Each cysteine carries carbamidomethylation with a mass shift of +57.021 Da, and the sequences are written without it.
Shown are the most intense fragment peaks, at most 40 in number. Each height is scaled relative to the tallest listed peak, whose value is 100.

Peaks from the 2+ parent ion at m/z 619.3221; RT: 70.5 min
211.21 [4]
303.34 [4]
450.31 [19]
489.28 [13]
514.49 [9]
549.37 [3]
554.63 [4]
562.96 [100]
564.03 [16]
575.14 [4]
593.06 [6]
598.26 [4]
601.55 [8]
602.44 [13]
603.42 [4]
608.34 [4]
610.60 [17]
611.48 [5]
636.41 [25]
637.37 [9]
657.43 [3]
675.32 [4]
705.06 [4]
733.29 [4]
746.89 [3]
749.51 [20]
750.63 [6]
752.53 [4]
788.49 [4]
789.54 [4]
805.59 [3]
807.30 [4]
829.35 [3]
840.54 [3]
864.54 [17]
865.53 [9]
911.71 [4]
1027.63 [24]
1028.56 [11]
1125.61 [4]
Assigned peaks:
  303.34 y2 +QR
  450.31 y3 +F
  636.41 y4 +W
  749.51 y5 +L
  864.54 y6 +D
  1027.63 y7 +Y
  514.49 y7^2
  562.96 y8^2 +P
  211.21 b2 +LP
  489.28 b4 +YD
  602.44 b5 +L
  788.49 b6 +W
  610.60 precursor-H2O^2
  603.42 b5 M+1
  637.37 y4 M+1
  750.63 y5 M+1
  865.53 y6 M+1
  1028.56 y7 M+1
Sequence: LPYDLWFQR - confident, 99%
Formula: C61H84N14O14
Cleavages seen: 7 of 8
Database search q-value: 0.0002
Protein: TBC1 domain family member 7 (Tbc1d7, Q9D0K0)
Location: 201-209
Observed mass: 1236.630 Da

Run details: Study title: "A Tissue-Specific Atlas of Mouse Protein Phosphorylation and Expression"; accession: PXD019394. Source species: Mus musculus. The sample: run type: fraction series; material: brain; extract: whole proteome, in-gel tryptic digest; fraction: 10. Protease: trypsin. Fragmentation by CID; spectra measured on LTQ Orbitrap. Fragments were measured at unit resolution, so match them within 0.5 m/z.